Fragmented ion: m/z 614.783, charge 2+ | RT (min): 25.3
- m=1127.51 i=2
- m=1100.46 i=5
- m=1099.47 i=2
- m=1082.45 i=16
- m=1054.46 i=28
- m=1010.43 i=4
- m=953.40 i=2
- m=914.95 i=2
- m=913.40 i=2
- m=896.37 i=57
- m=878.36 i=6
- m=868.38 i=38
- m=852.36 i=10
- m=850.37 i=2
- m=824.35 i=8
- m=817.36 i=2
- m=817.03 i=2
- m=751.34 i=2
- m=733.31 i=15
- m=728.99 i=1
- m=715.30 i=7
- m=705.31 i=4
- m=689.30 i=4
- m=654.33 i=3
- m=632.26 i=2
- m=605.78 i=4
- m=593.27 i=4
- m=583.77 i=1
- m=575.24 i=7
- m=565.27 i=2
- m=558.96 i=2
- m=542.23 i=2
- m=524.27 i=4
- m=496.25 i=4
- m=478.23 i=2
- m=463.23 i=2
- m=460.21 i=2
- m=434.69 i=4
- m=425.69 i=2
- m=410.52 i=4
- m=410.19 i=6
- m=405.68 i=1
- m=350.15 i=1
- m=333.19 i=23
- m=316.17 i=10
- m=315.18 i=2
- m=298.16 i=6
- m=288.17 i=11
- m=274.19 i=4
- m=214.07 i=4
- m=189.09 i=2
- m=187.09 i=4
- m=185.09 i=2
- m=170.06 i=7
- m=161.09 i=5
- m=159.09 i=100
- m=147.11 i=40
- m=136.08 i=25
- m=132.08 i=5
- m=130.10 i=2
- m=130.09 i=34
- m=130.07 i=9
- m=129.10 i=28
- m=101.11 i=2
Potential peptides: {"TSDRDGTYWK": 0.99}
Modifications: none | Share of listed intensity explained: 78% | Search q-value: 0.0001 | Organism: Dreissena polymorpha | Neutral mass: 1227.551 Da | Order not shown by the fragments: none
Assignments: 159.09 is W immonium; 896.37 is b8; 147.11 is y1; 868.38 is a8; 130.09 is y1-NH3; 129.10 is y1-H2O; 1054.46 is a9; 136.08 is Y immonium; 333.19 is y2; 1082.45 is b9; 733.31 is b7; 316.17 is y2-NH3; 575.24 is b5; 715.30 is b7-H2O; 878.36 is b8-H2O; 161.09 is a2; 705.31 is a7; 496.25 is y3; 605.78 is precursor-H2O(2+); 654.33 is y5; 751.34 is y6-H2O; 632.26 is b6; 315.18 is y2-H2O; 460.21 is b4; 463.23 is y7(2+); 101.11 is K immonium; 1127.51 is y9; 189.09 is b2; 350.15 is int. YW

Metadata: Origin (species): Dreissena polymorpha. Digestion of the proteins employed trypsin. MS/MS acquired on Q Exactive HF.